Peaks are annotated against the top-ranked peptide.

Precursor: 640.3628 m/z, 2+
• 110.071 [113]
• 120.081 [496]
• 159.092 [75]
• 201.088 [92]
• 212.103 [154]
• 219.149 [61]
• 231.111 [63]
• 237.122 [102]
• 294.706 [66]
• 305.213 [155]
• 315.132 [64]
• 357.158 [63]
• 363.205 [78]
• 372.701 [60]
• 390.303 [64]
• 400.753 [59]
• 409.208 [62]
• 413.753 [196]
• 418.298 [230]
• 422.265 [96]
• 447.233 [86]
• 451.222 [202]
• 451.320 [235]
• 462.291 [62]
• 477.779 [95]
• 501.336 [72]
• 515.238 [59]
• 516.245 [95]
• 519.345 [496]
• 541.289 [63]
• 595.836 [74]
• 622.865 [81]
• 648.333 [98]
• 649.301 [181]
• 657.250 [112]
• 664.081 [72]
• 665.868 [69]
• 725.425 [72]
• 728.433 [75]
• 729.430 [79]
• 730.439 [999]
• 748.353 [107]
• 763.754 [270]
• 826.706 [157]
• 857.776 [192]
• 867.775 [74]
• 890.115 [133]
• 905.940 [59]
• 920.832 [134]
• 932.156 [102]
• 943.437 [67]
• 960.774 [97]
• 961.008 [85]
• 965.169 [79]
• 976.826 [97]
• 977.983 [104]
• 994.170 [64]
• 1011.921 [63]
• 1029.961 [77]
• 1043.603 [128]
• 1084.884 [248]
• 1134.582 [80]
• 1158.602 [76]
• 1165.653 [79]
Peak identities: 237.122 (y2+), 418.298 (b1+), 519.345 (b2+), 730.439 (b4+), 1043.603 (b7+), 501.336 (b2-H2O+), 390.303 (a1+), 120.081 (Imm-F), 305.213 (tag ion)
What it could be:
1) [+304.2071]-ITPNLAEFA, 0.95
Chemical formula: C53[13C]7H95N11[15N]2O17
Theoretical neutral mass: 1278.7144 Da
Error: -2.7 ppm
Bond coverage: 4 of 8
Organism: Homo sapiens
Measured neutral mass: 1278.711 Da
Cleavage: one end was not made by the enzyme

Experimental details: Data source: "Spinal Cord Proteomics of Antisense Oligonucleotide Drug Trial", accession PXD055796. This sample is of Homo sapiens origin. Proteins were proteolysed with trypsin. Acquisition: HCD on Orbitrap Astral.